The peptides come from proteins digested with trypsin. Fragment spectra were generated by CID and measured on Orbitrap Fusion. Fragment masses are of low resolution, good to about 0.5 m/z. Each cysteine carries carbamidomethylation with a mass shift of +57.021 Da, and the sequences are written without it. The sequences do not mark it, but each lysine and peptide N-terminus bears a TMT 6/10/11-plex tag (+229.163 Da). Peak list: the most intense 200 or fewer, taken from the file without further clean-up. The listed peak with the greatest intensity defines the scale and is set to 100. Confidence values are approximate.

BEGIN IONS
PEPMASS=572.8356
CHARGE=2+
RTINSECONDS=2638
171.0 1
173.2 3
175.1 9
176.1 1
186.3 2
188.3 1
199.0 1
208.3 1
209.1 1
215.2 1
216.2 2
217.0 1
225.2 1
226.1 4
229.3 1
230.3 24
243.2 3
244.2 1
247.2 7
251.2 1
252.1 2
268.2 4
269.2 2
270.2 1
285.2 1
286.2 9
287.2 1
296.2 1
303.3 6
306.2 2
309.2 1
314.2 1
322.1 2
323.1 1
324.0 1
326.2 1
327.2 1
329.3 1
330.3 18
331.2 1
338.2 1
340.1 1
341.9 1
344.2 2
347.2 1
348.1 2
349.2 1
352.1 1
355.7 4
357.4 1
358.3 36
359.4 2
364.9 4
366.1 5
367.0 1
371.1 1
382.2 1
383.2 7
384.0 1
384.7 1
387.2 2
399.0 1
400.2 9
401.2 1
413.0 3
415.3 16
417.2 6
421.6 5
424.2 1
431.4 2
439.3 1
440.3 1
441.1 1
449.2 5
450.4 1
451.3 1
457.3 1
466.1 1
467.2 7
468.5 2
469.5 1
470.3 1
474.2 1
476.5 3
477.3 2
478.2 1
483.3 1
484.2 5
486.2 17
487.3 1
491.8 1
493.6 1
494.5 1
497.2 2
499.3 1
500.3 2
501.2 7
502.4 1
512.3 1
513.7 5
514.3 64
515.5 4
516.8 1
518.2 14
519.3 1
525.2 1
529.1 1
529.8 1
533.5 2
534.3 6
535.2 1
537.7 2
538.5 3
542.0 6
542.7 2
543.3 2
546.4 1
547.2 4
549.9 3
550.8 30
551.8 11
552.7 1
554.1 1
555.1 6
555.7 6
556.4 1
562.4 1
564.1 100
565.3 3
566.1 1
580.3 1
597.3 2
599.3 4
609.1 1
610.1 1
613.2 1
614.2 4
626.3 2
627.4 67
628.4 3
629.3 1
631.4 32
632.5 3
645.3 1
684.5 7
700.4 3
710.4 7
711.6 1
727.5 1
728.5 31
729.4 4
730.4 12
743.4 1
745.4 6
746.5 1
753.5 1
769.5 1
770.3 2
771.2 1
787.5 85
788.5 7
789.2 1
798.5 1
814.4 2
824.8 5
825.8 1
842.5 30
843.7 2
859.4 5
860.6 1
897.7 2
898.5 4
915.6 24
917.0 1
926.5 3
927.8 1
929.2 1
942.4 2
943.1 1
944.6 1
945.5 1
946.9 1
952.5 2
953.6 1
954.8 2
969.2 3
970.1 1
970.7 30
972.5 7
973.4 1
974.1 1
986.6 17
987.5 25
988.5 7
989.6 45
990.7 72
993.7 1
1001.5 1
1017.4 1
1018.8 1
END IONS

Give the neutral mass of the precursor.
Neutral mass = 2 × (m/z − 1.00728) = 1143.657 Da.

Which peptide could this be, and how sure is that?
QGVLTNQR
Confidence in the match: 0.99

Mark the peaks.
175.1	y(1)
286.2	y(2)-NH3
303.3	y(2)
330.3	a(1)
358.3	b(1)
359.4	b(1) isotope
400.2	y(3)-NH3
401.2	y(3)-NH3 isotope
415.3	b(2)
417.2	y(3)
497.2	b(3)-NH3
501.2	y(4)-NH3
502.4	y(4)-NH3 isotope
514.3	b(3)
515.5	b(3) isotope
518.2	y(4)
519.3	y(4) isotope
564.1	prec-H2O²⁺
627.4	b(4)
628.4	b(4) isotope
631.4	y(5)
632.5	y(5) isotope
700.4	a(5)
710.4	b(5)-H2O
711.6	b(5)-H2O isotope
728.5	b(5)
729.4	b(5) isotope
730.4	y(6)
787.5	y(7)
788.5	y(7) isotope
842.5	b(6)
843.7	b(6) isotope
952.5	b(7)-H2O
953.6	b(7)-H2O isotope
970.7	b(7)

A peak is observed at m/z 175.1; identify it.
The ion y(1) accounts for m/z 175.1: the last residue (R), charge 1+.